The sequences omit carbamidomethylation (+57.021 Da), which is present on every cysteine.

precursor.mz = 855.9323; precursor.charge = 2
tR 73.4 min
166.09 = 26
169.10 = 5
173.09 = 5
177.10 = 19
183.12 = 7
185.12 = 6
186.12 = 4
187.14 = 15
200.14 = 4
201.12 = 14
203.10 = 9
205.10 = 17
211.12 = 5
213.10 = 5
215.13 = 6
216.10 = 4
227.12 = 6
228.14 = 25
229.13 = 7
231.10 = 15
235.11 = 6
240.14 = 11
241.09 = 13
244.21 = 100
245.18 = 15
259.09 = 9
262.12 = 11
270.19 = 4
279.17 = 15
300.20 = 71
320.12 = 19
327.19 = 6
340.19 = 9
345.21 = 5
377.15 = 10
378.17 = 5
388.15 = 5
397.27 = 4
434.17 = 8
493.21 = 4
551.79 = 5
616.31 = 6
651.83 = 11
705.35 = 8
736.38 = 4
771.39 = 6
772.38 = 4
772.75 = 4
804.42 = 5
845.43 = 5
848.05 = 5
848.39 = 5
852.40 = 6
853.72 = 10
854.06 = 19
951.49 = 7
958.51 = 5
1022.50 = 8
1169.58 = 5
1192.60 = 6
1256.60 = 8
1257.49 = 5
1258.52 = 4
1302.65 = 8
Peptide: LNVQSFGILM[+15.9949]VDACK
Match confidence: 0.90
Modified residues: oxidation on M10 | Chemical formula: C74H123N19O23S2 | Calculated mass: 1709.8481 Da | Mass error: +1.2 ppm | Matched intensity: 10% | Bonds covered: 6 of 14 | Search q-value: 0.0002 | Source protein: Peptidase C1A papain C-terminal domain-containing protein (EHI_152220, C4LSR0) | Residues: 69-83 | Taxon: Entamoeba histolytica | Observed mass: 1709.850 Da | Order not shown by the fragments: L1-N2, V3-Q4, G7-I8, L9-V11, D12-K15
Peak labels: 200.14 [a(2)], 228.14 [b(2)], 493.21 [y(4)], 852.40 [y(7)], 958.51 [y(9)-CH4SO], 1022.50 [y(9)], 1169.58 [y(10)], 1192.60 [y(11)-CH4SO], 1256.60 [y(11)]

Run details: The material is from Entamoeba histolytica HM-1:IMSS. Conditions of this sample: strain: HM-1:IMSS; material: trophozoites; genotype: empty vector (pEhEx-HA mock); treatment: DSP crosslinking; medium: BIS medium; extract: anti-HA co-immunoprecipitation eluate. Enzymatic digestion was performed using trypsin. Spectra from Orbitrap Fusion Lumos.